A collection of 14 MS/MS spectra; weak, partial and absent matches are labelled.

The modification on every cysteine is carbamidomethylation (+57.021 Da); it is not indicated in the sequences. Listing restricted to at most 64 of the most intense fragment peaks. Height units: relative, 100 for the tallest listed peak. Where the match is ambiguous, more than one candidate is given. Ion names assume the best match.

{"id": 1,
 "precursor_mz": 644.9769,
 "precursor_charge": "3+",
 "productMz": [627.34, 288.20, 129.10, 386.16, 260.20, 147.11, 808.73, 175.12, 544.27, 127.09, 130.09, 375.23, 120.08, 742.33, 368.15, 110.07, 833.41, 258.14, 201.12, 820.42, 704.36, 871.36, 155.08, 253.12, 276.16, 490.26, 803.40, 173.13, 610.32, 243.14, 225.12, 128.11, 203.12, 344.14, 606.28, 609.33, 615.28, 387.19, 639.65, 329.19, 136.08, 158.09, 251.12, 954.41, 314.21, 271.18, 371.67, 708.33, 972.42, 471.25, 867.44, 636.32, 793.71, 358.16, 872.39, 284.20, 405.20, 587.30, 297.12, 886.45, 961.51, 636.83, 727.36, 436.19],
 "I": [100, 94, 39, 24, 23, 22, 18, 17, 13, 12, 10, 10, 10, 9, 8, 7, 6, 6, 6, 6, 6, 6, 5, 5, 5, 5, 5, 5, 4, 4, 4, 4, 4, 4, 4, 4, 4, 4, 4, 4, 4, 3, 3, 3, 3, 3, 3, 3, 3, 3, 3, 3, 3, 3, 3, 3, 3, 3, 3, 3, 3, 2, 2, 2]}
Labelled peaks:
  147.11 y1
  276.16 y2
  405.20 y3
  704.36 y5
  833.41 y6
  961.51 y7
  742.33 b6
  371.67 b6++
  436.19 b7++
  972.42 b8
  615.28 b10++
  708.33 b11++
  129.10 y1-H2O
  130.09 y1-NH3
  258.14 y2-H2O
  387.19 y3-H2O
  587.30 y9-H2O++
  954.41 b8-H2O
  606.28 b10-H2O++
  110.07 imm. H
  120.08 imm. F
Candidates:
1. FHRDADETKEWIEEK 0.99
Calculated mass: 1931.9014 Da | Protein match: Spectrin alpha chain, non-erythrocytic 1 (SPTAN1, Q13813) | Precursor neutral mass: 1931.909 Da

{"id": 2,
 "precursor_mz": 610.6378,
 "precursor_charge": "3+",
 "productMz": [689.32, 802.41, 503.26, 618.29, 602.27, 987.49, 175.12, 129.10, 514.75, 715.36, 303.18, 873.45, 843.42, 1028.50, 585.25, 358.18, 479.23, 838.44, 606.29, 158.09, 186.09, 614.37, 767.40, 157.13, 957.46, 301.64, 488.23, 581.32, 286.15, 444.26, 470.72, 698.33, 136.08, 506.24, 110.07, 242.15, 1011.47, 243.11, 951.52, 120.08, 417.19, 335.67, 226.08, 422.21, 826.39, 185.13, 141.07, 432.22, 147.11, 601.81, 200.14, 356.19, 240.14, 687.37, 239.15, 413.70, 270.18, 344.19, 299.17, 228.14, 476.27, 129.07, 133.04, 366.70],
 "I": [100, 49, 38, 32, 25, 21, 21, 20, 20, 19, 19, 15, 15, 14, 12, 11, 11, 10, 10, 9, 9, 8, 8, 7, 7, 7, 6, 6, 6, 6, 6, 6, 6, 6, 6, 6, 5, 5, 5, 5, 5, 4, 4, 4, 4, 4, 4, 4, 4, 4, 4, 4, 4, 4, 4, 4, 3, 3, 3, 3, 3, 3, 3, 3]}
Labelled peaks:
  175.12 y1
  303.18 y2
  432.22 y3
  503.26 y4
  618.29 y5
  689.32 y6
  802.41 y7
  873.45 y8
  987.49 y9
  417.19 b3
  488.23 b4
  602.27 b5
  301.64 b5++
  715.36 b6
  358.18 b6++
  843.42 b7
  422.21 b7++
  957.46 b8
  479.23 b8++
  1028.50 b9
  514.75 b9++
  158.09 y1-NH3
  286.15 y2-NH3
  239.15 b2-H2O
  240.14 b2-NH3
  585.25 b5-NH3
  698.33 b6-NH3
  826.39 b7-NH3
  413.70 b7-NH3++
  470.72 b8-NH3++
  1011.47 b9-NH3
  506.24 b9-NH3++
  687.37 a6
  157.13 internal-AI-CO
  185.13 internal-AI
  186.09 internal-AN
  200.14 internal-NL-CO
  228.14 internal-NL
  242.15 internal-LQ
  243.11 internal-QN
  299.17 internal-ANL
  356.19 internal-NLQ
  133.04 imm. C(cam)
Candidates:
1. KQCANLQNAIADAEQR 0.99
Calculated mass: 1828.8850 Da | Protein match: Keratin, type II cytoskeletal 5 (KRT5, P13647) | Precursor neutral mass: 1828.892 Da

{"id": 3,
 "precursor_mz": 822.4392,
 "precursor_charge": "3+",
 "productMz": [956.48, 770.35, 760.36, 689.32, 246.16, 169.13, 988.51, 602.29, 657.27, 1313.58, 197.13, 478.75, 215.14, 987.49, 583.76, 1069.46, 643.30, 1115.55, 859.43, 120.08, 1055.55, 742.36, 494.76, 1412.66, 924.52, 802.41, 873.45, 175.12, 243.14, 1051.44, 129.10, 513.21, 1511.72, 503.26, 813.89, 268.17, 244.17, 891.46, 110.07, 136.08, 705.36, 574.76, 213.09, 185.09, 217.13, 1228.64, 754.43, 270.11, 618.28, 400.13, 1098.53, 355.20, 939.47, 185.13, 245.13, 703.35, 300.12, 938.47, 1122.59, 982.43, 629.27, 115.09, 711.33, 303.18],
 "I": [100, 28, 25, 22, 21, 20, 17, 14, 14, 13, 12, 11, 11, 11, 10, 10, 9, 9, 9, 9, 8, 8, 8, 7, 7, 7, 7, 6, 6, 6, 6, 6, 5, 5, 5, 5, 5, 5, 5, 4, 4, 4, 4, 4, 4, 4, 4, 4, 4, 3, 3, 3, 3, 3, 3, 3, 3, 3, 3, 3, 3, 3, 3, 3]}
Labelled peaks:
  244.17 y2
  705.36 y6
  891.46 y8
  988.51 y9
  494.76 y9++
  243.14 b2
  129.10 y1-H2O
  873.45 y8-H2O
  924.52 y9-CH4SO
  215.14 a2
Candidates:
1. LEGPDVSLKGPGVDLPSVNLSM(ox)PK 0.60
Precursor neutral mass: 2464.296 Da

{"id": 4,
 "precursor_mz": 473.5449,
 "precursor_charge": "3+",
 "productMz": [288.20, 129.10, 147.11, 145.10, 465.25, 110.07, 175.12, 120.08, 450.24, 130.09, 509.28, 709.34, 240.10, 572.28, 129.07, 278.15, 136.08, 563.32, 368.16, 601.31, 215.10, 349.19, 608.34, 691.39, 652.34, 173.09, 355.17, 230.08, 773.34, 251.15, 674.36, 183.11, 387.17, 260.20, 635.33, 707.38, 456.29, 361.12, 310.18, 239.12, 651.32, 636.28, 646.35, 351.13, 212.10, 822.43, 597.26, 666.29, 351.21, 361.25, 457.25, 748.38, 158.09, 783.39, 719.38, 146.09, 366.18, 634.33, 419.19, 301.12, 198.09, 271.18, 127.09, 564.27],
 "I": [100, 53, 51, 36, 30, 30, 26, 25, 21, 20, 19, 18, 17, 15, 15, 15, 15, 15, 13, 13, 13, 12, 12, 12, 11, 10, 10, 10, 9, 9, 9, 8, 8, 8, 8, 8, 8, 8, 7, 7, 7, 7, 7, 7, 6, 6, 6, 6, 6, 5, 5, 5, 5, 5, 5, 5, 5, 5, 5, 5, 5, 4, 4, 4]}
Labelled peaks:
  175.12 y1
  636.28 y5
  773.34 y6
  387.17 y6++
  173.09 b2
  158.09 y1-NH3
  572.28 y5-CH4SO
  709.34 y6-CH4SO
  355.17 y6-CH4SO++
  145.10 a2
  110.07 imm. H
Candidates:
1. TANDMIHAENM(ox)R 0.90
Calculated mass: 1417.6078 Da | Protein match: Moesin (MSN, P26038) | Precursor neutral mass: 1417.613 Da

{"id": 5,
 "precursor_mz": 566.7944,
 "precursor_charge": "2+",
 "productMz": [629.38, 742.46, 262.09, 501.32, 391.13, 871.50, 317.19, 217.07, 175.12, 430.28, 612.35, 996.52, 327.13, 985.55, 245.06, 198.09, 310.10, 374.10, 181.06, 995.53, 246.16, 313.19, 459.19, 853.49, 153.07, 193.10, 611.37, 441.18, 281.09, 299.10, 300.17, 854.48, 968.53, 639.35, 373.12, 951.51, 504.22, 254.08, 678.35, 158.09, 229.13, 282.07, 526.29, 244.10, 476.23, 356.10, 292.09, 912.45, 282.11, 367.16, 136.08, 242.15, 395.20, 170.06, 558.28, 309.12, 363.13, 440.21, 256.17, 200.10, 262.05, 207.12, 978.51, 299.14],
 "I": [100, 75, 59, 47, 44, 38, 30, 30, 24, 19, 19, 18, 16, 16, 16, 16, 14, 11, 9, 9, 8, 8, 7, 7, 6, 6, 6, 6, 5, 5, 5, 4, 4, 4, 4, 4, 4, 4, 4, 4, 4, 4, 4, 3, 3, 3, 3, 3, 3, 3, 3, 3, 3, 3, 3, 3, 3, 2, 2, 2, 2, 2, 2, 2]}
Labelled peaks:
  175.12 y1
  246.16 y2
  317.19 y3
  430.28 y4
  501.32 y5
  629.38 y6
  742.46 y7
  871.50 y8
  985.55 y9
  262.09 b2
  391.13 b3
  504.22 b4
  158.09 y1-NH3
  229.13 y2-NH3
  300.17 y3-NH3
  612.35 y6-NH3
  853.49 y8-H2O
  854.48 y8-NH3
  198.09 b2-CH4SO
  245.06 b2-NH3
  327.13 b3-CH4SO
  373.12 b3-H2O
  374.10 b3-NH3
  440.21 b4-CH4SO
  363.13 a3
  558.28 p-NH3++
  200.10 internal-QA
  242.15 internal-IQ
  244.10 internal-NE
  256.17 internal-AIA
  313.19 internal-IQA
Candidates:
1. M(ox)NEIQAIAAR 0.99
Calculated mass: 1131.5706 Da | Protein match: Laminin subunit beta-3 (LAMB3, Q13751) | Precursor neutral mass: 1131.574 Da

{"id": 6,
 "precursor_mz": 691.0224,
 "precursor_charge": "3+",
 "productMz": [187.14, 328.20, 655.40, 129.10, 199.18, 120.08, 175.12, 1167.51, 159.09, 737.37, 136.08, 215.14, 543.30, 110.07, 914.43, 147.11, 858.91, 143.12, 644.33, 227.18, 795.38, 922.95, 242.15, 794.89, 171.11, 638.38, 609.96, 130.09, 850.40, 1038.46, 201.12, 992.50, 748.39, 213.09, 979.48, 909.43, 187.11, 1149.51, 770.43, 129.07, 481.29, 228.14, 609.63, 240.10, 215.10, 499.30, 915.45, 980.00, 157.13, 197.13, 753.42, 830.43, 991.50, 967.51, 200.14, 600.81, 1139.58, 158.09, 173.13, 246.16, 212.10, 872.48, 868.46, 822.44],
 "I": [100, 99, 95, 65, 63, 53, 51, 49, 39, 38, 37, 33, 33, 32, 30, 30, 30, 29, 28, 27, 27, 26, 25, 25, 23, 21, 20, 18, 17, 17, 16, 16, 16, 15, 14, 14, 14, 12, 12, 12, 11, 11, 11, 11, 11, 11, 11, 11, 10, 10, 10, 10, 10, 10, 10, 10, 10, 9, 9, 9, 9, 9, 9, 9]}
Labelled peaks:
  175.12 y1
  655.40 y6
  328.20 y6++
  770.43 y7
  543.30 y10++
  600.81 y11++
  644.33 y12++
  737.37 y13++
  794.89 y14++
  858.91 y15++
  922.95 y16++
  979.48 y17++
  227.18 b2
  158.09 y1-NH3
  638.38 y6-NH3
  850.40 y15-NH3++
  914.43 y16-NH3++
  199.18 a2
  129.07 internal-AG
  213.09 internal-DP
  228.14 internal-AGV
  242.15 internal-LQ
  481.29 internal-PAGVR
  159.09 imm. W
  795.38 y14++ iso1
Candidates:
1. ILQQDWSDLMADPAGVRR 0.99
Calculated mass: 2070.0317 Da | Precursor neutral mass: 2070.045 Da

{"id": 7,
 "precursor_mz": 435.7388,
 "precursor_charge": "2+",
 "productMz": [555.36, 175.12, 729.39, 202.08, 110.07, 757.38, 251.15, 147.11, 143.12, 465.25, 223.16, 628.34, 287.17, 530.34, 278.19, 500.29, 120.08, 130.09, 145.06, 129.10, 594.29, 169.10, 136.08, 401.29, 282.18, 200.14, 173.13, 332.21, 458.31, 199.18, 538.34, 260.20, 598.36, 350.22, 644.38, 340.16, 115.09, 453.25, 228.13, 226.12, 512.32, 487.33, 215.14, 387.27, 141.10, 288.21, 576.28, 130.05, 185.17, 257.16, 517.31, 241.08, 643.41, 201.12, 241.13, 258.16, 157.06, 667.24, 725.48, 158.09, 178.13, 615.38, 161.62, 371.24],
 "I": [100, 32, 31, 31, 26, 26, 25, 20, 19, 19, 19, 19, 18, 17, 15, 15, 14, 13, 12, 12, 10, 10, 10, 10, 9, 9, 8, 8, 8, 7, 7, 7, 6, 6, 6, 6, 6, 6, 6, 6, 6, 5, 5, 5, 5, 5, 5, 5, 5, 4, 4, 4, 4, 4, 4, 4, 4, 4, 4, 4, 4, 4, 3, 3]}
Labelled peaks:
  175.12 y1
  371.24 y3
  500.29 y4
  158.09 y1-NH3
  257.16 y2-NH3
  241.08 b2-NH3
Candidates:
1. EQLEPVR 0.90
Calculated mass: 869.4607 Da | Protein match: Beta,beta-carotene 15,15'-dioxygenase (BCO1, Q9HAY6) | Precursor neutral mass: 869.463 Da

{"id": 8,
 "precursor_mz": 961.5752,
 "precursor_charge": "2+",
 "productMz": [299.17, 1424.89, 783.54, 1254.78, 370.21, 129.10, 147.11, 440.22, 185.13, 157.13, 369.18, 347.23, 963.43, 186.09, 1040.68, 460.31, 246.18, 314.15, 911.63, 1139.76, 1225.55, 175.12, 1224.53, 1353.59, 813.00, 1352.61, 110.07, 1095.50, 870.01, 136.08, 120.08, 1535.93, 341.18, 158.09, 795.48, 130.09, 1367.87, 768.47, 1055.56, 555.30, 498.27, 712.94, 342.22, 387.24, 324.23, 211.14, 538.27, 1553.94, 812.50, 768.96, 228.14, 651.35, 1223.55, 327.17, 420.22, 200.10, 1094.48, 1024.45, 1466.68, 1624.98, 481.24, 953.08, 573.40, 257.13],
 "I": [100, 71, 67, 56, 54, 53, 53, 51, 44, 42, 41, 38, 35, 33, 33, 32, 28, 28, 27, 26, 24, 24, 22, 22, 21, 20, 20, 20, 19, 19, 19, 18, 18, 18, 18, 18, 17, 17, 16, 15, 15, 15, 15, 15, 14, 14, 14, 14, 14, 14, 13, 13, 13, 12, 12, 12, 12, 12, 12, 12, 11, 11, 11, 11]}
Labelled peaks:
  147.11 y1
  246.18 y2
  347.23 y3
  460.31 y4
  573.40 y5
  783.54 y7
  911.63 y8
  1040.68 y9
  1139.76 y10
  1254.78 y11
  1367.87 y12
  1424.89 y13
  712.94 y13++
  812.50 y15++
  185.13 b2
  299.17 b3
  370.21 b4
  498.27 b5
  555.30 b6
  129.10 y1-H2O
  130.09 y1-NH3
  1535.93 y14-NH3
  768.47 y14-NH3++
  481.24 b5-NH3
  538.27 b6-NH3
  651.35 b7-NH3
  157.13 a2
  158.09 internal-NA-CO
  186.09 internal-NA
  200.10 internal-AQ
  211.14 internal-PL
  228.14 internal-LN
  257.13 internal-AQG
  314.15 internal-NAQ
  324.23 internal-PLI
  813.00 y15++ iso1
Candidates:
1. ALNAQGLDVEKPLILTVK 0.99
Calculated mass: 1921.1248 Da | Protein match: Desmoglein-3 (DSG3, P32926) | Precursor neutral mass: 1921.136 Da

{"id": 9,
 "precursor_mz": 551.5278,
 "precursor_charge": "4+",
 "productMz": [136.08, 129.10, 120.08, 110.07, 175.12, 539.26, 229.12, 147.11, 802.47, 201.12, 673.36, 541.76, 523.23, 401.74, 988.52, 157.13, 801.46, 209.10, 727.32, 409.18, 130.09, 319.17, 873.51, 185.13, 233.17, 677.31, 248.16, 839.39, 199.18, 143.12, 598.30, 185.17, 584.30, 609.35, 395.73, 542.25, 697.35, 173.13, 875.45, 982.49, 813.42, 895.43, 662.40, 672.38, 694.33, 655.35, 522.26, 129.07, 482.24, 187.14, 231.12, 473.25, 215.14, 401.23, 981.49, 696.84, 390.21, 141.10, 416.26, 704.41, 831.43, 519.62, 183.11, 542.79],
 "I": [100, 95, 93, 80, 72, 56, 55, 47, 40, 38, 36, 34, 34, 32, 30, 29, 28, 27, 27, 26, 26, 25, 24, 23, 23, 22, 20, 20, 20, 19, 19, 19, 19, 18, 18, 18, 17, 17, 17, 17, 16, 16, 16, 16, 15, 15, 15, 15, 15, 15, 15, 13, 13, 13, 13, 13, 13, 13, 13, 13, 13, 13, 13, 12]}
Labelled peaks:
  147.11 y1
  409.18 y3
  522.26 y4
  895.43 y8
  209.10 b2
  523.23 b5
  677.31 b7
  541.76 b10++
  598.30 b11++
  129.10 y1-H2O
  130.09 y1-NH3
  831.43 y8-CH4SO
  110.07 imm. H
  136.08 imm. Y
Candidates:
1. HAAENPGKYNILGTNTIM(ox)DK 0.90
Calculated mass: 2202.0739 Da | Protein match: Heterogeneous nuclear ribonucleoprotein U (HNRNPU, Q00839) | Precursor neutral mass: 2202.082 Da

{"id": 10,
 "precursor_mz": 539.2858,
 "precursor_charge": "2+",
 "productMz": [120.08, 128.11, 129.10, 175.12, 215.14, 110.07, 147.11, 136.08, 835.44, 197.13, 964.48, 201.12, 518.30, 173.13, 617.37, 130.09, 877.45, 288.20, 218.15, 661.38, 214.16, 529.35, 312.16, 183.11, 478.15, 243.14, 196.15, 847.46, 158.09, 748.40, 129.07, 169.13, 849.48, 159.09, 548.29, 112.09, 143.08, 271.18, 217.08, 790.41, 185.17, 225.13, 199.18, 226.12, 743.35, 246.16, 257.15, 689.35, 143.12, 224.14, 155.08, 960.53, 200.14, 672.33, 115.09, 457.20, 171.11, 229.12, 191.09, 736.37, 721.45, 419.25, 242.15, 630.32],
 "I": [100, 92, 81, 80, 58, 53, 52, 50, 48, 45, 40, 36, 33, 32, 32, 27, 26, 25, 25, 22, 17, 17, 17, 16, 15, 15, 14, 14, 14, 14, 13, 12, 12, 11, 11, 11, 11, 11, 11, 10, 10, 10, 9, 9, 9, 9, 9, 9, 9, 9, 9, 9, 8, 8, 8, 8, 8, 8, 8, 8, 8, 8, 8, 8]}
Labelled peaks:
  175.12 y1
  288.20 y2
  419.25 y3
  548.29 y4
  661.38 y5
  790.41 y6
  877.45 y7
  964.48 y8
  201.12 b2
  158.09 y1-NH3
  271.18 y2-NH3
  183.11 b2-H2O
  173.13 a2
  112.09 imm. R-NH3
Candidates:
1. ISSELEMLR 0.99
Calculated mass: 1076.5536 Da | Protein match: Leucine zipper protein 1 (LUZP1, Q86V48) | Precursor neutral mass: 1076.557 Da
Likely also present: ELSMVTELR [z=2] - b2 243.14, y4 518.30, y5 617.37, y6 748.40, y7 835.44

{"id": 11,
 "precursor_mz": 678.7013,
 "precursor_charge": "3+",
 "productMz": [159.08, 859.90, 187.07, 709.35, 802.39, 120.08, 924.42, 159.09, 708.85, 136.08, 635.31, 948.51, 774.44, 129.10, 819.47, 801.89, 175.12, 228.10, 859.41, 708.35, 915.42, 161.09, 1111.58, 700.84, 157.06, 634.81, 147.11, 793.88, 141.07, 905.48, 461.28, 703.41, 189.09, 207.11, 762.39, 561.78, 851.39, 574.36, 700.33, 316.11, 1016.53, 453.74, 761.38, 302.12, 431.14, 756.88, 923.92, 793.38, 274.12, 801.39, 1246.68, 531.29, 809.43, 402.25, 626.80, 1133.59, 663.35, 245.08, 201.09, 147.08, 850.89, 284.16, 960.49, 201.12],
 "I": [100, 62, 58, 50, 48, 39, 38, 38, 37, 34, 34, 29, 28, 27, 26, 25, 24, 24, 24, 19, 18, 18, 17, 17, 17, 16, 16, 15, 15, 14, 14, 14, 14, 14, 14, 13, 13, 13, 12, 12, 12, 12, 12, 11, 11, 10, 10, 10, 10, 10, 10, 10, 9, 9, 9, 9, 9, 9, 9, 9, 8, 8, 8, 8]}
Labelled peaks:
  147.11 y1
  461.28 y4
  574.36 y5
  703.41 y6
  774.44 y7
  905.48 y8
  1133.59 y10
  1246.68 y11
  189.09 b2
  1016.53 b9
  129.10 y1-H2O
  284.16 b3-H2O
  1111.58 b10-H2O
  161.09 a2
Candidates:
1. TSLETQKLDLMAEISNLK 0.90
Calculated mass: 2033.0715 Da | Protein match: Liprin-beta-1 (PPFIBP1, Q86W92) | Precursor neutral mass: 2033.082 Da

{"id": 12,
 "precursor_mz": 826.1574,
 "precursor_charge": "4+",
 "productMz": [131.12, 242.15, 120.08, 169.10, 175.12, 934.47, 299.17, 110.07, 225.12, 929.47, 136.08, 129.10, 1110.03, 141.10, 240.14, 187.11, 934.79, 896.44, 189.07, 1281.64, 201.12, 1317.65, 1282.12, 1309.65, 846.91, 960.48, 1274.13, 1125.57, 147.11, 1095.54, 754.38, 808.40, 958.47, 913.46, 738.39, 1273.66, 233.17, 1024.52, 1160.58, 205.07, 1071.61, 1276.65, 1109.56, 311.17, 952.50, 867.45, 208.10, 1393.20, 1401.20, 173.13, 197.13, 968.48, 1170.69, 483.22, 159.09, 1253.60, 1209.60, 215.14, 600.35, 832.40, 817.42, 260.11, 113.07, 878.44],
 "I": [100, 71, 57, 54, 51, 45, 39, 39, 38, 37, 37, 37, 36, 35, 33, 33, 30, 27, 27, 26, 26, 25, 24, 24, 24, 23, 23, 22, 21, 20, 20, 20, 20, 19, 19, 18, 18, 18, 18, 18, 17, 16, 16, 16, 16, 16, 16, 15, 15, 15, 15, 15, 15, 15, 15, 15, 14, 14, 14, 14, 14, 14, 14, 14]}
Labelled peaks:
  175.12 y1
  754.38 y5
  867.45 y6
  1125.57 y8
  1253.60 y9
  1281.64 y22++
  878.44 y23+++
  1401.20 y25++
  934.47 y25+++
  242.15 b2
  299.17 b3
  1276.65 y10-CH4SO
  225.12 b2-NH3
  240.14 internal-APA
  260.11 internal-GMA
  311.17 internal-APAA
  483.22 internal-PAAGAD
  110.07 imm. H
  120.08 imm. F
  159.09 imm. W
Candidates:
1. LQGMAPAAGADLDKIGLHSDSQEELWM(ox)FVR 0.65
2. LQGM(ox)APAAGADLDKIGLHSDSQEELWMFVR 0.25
Protein match: Collagen alpha-1(XVII) chain (COL17A1, Q9UMD9) | Precursor neutral mass: 3300.600 Da

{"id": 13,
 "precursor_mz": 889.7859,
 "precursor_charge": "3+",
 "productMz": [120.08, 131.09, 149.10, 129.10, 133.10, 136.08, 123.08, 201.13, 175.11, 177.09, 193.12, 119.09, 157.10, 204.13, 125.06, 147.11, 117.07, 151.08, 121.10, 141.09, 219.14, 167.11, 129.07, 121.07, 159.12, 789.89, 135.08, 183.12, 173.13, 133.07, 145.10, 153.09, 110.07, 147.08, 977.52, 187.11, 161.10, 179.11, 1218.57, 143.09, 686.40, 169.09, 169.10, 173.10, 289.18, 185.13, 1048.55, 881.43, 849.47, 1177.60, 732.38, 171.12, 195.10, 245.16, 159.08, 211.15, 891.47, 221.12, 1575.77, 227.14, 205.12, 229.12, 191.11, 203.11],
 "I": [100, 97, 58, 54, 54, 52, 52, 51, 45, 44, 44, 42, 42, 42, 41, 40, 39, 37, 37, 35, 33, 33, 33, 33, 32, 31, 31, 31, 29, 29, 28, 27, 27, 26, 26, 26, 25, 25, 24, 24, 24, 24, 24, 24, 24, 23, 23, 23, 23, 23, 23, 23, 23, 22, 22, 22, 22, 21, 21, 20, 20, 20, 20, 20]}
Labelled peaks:
  686.40 y6
  849.47 y7
  977.52 y8
  1048.55 y9
  1177.60 y10
  120.08 imm. F
  136.08 imm. Y
Candidates:
1. VLSQEGEVDFLSSVEAQYIQAQAR 0.60
Precursor neutral mass: 2666.336 Da

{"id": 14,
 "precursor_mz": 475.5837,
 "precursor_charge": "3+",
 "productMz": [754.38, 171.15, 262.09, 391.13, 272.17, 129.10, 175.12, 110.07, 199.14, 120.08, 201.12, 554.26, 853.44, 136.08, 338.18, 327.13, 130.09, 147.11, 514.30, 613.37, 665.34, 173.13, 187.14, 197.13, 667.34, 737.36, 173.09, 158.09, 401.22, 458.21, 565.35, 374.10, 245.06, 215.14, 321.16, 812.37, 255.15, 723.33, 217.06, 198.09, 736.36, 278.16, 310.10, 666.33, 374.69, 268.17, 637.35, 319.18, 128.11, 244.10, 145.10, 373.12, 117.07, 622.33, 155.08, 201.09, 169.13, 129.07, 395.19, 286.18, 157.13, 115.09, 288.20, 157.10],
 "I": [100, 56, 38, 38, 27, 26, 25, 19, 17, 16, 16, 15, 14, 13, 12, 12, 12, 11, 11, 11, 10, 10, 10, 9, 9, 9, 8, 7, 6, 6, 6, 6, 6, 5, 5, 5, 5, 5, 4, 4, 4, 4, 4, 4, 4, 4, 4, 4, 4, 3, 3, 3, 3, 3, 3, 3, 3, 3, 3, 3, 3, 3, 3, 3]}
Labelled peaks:
  175.12 y1
  272.17 y2
  401.22 y3
  514.30 y4
  613.37 y5
  665.34 b8
  812.37 b9
  158.09 y1-NH3
  255.15 y2-NH3
  117.07 a2
  637.35 a8
  110.07 imm. H
Candidates:
1. GSGVHGGLM(ox)VLEPR 0.90
Calculated mass: 1423.7242 Da | Protein match: Liprin-beta-1 (PPFIBP1, Q86W92) | Precursor neutral mass: 1423.729 Da

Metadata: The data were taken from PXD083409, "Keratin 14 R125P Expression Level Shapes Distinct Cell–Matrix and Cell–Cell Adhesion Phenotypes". The sample is from Homo sapiens. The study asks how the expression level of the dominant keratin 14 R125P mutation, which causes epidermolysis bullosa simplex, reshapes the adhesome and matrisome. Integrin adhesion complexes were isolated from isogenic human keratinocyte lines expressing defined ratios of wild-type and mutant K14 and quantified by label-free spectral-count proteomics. The protease here was trypsin. The instrument in this experiment was Q Exactive HF.